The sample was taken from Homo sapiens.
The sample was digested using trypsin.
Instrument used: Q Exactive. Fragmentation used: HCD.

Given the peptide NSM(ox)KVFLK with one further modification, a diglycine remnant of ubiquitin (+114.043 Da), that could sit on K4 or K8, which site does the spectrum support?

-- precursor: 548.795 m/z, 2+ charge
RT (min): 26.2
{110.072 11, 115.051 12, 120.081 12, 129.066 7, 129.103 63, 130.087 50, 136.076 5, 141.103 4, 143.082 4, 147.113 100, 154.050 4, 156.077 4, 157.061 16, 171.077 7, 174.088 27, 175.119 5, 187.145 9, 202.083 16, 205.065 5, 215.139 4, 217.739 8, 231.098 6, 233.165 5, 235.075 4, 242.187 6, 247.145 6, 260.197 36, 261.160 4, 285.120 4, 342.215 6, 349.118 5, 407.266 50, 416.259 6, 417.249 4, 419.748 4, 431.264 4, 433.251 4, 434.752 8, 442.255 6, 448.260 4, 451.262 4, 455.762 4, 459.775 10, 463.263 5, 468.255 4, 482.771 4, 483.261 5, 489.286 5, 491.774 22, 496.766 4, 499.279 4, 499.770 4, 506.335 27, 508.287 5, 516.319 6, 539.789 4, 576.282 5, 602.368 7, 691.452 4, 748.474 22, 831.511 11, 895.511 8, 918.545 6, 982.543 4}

Placement on K4 fits y1 at 147.113, y2 at 260.197 and y3 at 407.266; placement on K8 does not. K4 is the modified position, so the peptide reads NSM(ox)K(gg)VFLK.

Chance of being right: 99%
Peak assignments:
  147.113 y1
  260.197 y2
  407.266 y3
  506.335 y4
  748.474 y5
  895.511 y6
  448.260 y6^2
  982.543 y7
  491.774 y7^2
  202.083 b2
  349.118 b3
  129.103 y1-18
  130.087 y1-17
  242.187 y2-18
  831.511 y6-64
  416.259 y6-64^2
  918.545 y7-64
  459.775 y7-64^2
  482.771 y7-18^2
  483.261 y7-17^2
  285.120 b3-64
  174.088 a2
  539.789 p-18^2
  233.165 int(FL-28)
  235.075 int(SM(ox))
  247.145 int(VF)
  261.160 int(FL)
  342.215 int(K(gg)V)
  489.286 int(K(gg)VF)
  576.282 int(SM(ox)K(gg)V)
  602.368 int(K(gg)VFL)
  120.081 imm F